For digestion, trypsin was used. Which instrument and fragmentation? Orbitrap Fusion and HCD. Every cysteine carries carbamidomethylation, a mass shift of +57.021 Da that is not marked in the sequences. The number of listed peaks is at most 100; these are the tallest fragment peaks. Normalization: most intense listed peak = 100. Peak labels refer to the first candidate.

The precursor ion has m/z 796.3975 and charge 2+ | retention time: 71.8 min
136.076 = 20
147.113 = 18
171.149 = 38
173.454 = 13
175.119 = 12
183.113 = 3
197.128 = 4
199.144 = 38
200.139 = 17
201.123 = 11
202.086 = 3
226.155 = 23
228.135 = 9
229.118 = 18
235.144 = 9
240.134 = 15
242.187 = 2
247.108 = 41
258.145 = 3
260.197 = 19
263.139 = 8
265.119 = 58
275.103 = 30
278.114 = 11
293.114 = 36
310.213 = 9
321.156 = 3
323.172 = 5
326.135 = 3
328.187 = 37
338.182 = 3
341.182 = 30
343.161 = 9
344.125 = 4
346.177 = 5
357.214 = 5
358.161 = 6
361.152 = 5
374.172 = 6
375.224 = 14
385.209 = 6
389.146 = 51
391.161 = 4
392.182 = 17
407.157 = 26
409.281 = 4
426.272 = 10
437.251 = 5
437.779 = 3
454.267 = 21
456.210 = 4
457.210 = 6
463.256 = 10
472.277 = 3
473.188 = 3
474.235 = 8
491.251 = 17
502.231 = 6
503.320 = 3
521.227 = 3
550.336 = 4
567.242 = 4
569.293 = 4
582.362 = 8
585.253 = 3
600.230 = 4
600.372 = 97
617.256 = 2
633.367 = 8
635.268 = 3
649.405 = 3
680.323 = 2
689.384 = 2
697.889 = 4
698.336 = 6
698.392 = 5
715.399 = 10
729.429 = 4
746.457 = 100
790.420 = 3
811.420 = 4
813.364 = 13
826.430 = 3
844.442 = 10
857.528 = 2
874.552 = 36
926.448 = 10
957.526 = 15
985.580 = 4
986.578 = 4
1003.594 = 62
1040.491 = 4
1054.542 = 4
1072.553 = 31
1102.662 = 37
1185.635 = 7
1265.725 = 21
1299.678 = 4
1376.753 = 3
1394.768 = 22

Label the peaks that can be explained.
y5+ (600.372), a2+ (265.119), b3-H2O+ (389.146), b2+ (293.114), y9+ (1072.553), b2-H2O+ (275.103), internal-DPK (341.182), b3+ (407.157), internal-PKDI (454.267), immonium Y (136.076), y2+ (260.197), y1+ (147.113), y8+ (957.526), y3+ (375.224), y7+ (844.442), y6+ (715.399), internal-NID (343.161), y5-H2O+ (582.362), y10+ (1185.635), b4-H2O+ (502.231), internal-DLE (358.161), y3-H2O+ (357.214), internal-DPKD (456.210), y11+ (1299.678), y9-H2O+ (1054.542), internal-DLED (473.188), y7-H2O+ (826.430), y4+ (503.320), b5+ (635.268), y2-H2O+ (242.187), b5-H2O+ (617.256)

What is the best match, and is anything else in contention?
  EYNIDLEDPKDIK: very high, 99%

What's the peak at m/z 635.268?
m/z 635.268 = b5+; the first 5 residues (EYNID), charge 1+.